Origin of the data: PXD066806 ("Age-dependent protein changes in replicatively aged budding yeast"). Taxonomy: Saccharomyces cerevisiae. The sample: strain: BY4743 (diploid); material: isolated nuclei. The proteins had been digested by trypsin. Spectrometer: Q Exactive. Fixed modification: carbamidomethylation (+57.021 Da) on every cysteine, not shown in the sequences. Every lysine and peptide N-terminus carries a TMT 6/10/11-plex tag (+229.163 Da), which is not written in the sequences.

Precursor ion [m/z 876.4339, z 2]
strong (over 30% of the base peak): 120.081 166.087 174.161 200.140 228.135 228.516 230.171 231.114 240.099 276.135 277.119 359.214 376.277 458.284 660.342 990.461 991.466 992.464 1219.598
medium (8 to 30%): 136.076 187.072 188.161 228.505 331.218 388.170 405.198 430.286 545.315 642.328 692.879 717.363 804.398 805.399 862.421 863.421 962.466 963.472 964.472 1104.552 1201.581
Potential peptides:
* EVSDGSGEINIQQF (prob. 99%)
Modifications: only the fixed ones
Chemical formula: C72[13C]4H119N18[15N]O28
Calculated mass: 1750.8576 Da
Mass error: -2.5 ppm
Intensity explained: 41%
Bond coverage: 8 of 13
Protein: Calmodulin (CMD1, P06787)
Species: Saccharomyces cerevisiae
Fragment annotation:
120.081  imm. F
166.087  y1
230.171  tag ion
276.135  y2-H2O
277.119  y2-NH3
331.218  a1
359.214  b1
430.286  a2
458.284  b2
545.315  b3
642.328  b4-H2O
660.342  b4
717.363  b5
804.398  b6
962.466  a8
990.461  b8